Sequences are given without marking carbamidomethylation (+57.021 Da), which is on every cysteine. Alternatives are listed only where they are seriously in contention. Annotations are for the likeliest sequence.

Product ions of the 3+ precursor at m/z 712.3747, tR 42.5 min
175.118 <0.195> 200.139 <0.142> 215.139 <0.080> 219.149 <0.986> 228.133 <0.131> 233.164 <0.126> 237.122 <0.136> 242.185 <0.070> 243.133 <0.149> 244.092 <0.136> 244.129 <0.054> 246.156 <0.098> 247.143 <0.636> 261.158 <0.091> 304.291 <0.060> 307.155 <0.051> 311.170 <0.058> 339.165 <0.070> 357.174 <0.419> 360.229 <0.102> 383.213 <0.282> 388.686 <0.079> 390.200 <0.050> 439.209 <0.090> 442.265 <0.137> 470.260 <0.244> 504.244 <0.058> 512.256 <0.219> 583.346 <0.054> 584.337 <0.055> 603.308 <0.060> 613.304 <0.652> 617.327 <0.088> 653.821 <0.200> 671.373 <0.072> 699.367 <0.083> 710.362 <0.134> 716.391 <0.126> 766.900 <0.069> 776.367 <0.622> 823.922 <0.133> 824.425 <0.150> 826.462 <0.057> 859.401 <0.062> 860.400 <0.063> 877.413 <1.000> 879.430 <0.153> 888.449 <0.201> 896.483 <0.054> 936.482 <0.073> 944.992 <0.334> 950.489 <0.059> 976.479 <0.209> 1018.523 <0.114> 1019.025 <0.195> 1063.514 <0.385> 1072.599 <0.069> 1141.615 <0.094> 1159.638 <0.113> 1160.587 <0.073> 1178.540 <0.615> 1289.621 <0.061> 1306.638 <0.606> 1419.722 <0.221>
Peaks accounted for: 175.12: y1, 246.16: y2, 383.21: y3, 512.26: y4, 613.30: y5, 307.16: y5²⁺, 776.37: y6, 388.69: y6²⁺, 877.41: y7, 439.21: y7²⁺, 976.48: y8, 1063.51: y9, 1178.54: y10, 1306.64: y11, 653.82: y11²⁺, 1419.72: y12, 710.36: y12²⁺, 766.90: y13²⁺, 823.92: y14²⁺, 888.45: y15²⁺, 944.99: y16²⁺, 1018.52: y17²⁺, 247.14: b2, 360.23: b3, 603.31: b5, 716.39: b6, 1072.60: b9, 1159.64: b10, 859.40: y7-H2O, 699.37: b6-NH3, 1141.62: b10-H2O, 671.37: b12-H2O²⁺, 936.48: b16-H2O²⁺, 219.15: a2, 200.14: internal NI-CO, 215.14: internal LE-CO, 228.13: internal NI, 233.16: internal FL-CO, 242.19: internal IK, 243.13: internal LE, 244.09: internal EN, 244.13: internal KD, 261.16: internal FL, 339.17: internal LEN-H2O, 357.17: internal LEN, 390.20: internal FLE, 470.26: internal LENI, 504.24: internal FLEN, 824.43: y14²⁺ iso1, 860.40: y7-H2O iso1, 1019.03: y17²⁺ iso1
Leading candidate: VFLENIIKDSVTYTEHAR
Probability correct: 0.99
Precursor error: -1.7 ppm
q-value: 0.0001
Species: Toxoplasma gondii
Precursor neutral mass: 2134.102 Da

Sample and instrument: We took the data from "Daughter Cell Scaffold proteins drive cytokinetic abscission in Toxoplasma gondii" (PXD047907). Origin (species): Toxoplasma gondii GT1. Experimental condition: material: tachyzoites. Protease used: trypsin. MS/MS acquired on Q Exactive.